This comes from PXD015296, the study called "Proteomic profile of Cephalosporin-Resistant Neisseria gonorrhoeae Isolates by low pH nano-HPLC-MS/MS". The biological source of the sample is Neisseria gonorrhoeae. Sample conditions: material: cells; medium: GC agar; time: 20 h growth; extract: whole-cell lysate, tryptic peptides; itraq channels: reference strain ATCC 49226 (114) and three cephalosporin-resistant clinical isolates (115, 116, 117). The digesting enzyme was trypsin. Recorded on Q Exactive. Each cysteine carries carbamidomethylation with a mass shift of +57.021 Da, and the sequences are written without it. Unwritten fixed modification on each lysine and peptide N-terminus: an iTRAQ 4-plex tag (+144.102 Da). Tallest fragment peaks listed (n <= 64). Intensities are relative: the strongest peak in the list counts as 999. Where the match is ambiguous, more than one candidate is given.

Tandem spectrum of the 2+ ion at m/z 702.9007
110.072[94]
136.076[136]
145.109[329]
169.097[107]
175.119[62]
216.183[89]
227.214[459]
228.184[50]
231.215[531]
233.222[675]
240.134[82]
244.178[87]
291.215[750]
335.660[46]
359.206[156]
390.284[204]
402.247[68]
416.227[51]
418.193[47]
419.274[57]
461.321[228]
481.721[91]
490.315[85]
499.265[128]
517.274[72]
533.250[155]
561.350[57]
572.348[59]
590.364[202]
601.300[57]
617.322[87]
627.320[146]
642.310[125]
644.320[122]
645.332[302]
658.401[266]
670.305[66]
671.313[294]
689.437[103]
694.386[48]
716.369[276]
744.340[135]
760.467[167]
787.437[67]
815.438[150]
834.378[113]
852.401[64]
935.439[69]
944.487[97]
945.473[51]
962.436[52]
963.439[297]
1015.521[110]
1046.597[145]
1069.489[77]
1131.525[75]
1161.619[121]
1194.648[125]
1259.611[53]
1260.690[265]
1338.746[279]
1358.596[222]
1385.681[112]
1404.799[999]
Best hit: VDGTQAVEAVK
Confidence: 99%
Close rivals: -
Chemical formula: C55[13C]6H105N15[15N]2O20; Theoretical neutral mass: 1403.7864 Da; Mass error: +0.3 ppm; Share of listed intensity explained: 46%; Bond coverage: 10 of 10; Protein match: Adenylate kinase (adk, P49979); Position in protein: 196-206; Protein's organism: Neisseria gonorrhoeae; Stretches of unproven order: none
Ions assigned: 291.22 = y1, 390.28 = y2, 461.32 = y3, 590.36 = y4, 689.44 = y5, 760.47 = y6, 1046.60 = y9, 1161.62 = y10, 244.18 = b1, 359.21 = b2, 416.23 = b3, 517.27 = b4, 645.33 = b5, 716.37 = b6, 815.44 = b7, 944.49 = b8, 1015.52 = b9, 572.35 = y4-H2O, 499.27 = b4-H2O, 627.32 = b5-H2O, 216.18 = a1, 694.39 = parent-NH3 2+, 1404.80 = parent, 145.11 = tag ion